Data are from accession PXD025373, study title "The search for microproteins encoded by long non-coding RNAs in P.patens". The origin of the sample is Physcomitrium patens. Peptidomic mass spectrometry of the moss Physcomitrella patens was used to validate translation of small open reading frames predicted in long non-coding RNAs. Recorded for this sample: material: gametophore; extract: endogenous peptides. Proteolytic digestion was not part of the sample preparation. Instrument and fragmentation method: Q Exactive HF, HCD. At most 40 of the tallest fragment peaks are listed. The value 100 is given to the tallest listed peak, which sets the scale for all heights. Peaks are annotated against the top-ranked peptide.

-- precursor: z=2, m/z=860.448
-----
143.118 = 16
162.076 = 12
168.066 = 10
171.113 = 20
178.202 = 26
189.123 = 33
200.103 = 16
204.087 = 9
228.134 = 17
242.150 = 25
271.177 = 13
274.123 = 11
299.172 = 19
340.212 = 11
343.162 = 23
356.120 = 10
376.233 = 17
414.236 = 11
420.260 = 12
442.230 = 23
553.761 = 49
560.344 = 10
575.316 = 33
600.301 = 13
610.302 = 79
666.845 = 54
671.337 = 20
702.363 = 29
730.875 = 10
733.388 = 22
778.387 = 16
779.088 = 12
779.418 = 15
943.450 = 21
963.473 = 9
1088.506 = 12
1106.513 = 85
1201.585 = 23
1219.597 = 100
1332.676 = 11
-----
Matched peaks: y2 +VA = 189.123, b2 +AV = 171.113, b3 +G = 228.134, b4 +D = 343.162, b5 +V = 442.230, b7 +SA = 600.301, b8 +A = 671.337, b11 +GTN = 943.450, b12 +Y = 1106.513, b13 +L = 1219.597, b14 +I = 1332.676, y3-18 = 242.150, y4-18 = 299.172, b12-18 = 1088.506, b13-18 = 1201.585, a2 = 143.118, a5 = 414.236, AAG internal = 200.103
First choice: AVGDVSAAGTNYLIAGAVA (99%)
Formula: C75H122N20O26 | Calculated monoisotopic mass: 1718.8839 Da | Cleavages seen: 11 of 18 | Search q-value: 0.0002 | Organism: Physcomitrium patens | Precursor neutral mass: 1718.881 Da | Stretches of unproven order: A1-V2, S6-A7, G9-N11, A15-A17, V18-A19